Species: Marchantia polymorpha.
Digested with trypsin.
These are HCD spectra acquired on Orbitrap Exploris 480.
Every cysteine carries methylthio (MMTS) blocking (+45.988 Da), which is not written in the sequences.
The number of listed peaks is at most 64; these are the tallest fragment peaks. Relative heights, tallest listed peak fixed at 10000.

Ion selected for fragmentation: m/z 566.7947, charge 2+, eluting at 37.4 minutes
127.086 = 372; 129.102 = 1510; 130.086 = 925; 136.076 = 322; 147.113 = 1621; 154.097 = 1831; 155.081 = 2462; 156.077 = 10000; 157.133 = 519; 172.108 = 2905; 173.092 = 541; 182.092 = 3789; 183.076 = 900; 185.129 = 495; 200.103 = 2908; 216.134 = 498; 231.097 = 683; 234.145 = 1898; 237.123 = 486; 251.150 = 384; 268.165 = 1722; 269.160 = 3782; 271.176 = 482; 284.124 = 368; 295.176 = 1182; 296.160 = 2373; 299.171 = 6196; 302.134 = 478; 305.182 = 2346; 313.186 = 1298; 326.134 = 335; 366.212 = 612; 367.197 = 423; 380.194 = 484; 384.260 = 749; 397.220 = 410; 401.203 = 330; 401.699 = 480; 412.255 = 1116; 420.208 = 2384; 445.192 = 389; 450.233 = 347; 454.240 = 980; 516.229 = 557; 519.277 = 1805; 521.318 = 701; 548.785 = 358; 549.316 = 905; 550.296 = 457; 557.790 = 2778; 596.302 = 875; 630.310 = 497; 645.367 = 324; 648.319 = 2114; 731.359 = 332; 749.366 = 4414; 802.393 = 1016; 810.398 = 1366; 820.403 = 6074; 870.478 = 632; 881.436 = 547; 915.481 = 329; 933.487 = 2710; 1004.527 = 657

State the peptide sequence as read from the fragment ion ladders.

Since the precursor at m/z 566.7947 has charge 2+, its neutral mass is 1131.575 Da.

y series (read from the C-terminus; start 19.018, water plus a proton):
y1 147.113: +128.095 = K
y2 234.145: +87.032 = S
y3 305.182: +71.037 = A
y4 420.208: +115.026 = D
y5 519.277: +99.069 = V
y6 648.319: +129.042 = E
y7 749.366: +101.047 = T
y8 820.403: +71.037 = A
y9 933.487: +113.084 = L/I
y10 1004.527: +71.040 = A
Interval from the last y ion to the full peptide (MH+): 128.06 = Q

For the b series, read from the N-terminus and start from a proton (1.007):
b2 200.103: +199.096 = perhaps A + Q (order unknown)
b3 313.186: +113.083 = L/I

The matching sequence is QAIATEVDASK, which has a calculated mass of 1131.577 Da. Telling L from I takes more than these masses.

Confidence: 0.99
Peak annotations: 129.10 (y1-H2O), 130.09 (y1-NH3), 147.11 (y1), 155.08 (int(AT-H2O)), 157.13 (int(AI-CO)), 172.11 (a2), 173.09 (int(AT)), 182.09 (b2-H2O), 183.08 (b2-NH3), 185.13 (int(AI)), 200.10 (b2), 216.13 (y2-H2O), 231.10 (int(TE)), 234.15 (y2), 284.12 (int(ATE-H2O)), 295.18 (b3-H2O), 296.16 (b3-NH3), 302.13 (int(ATE)), 305.18 (y3), 313.19 (b3), 366.21 (b4-H2O), 367.20 (b4-NH3), 401.20 (int(ATEV)), 401.70 (y8-H2O^2), 420.21 (y4), 445.19 (int(TEVD)), 519.28 (y5), 557.79 (prec-H2O^2), 596.30 (b6-H2O), 630.31 (y6-H2O), 648.32 (y6), 731.36 (y7-H2O), 749.37 (y7), 802.39 (y8-H2O), 810.40 (b8-H2O), 820.40 (y8), 881.44 (b9-H2O), 915.48 (y9-H2O), 933.49 (y9), 1004.53 (y10)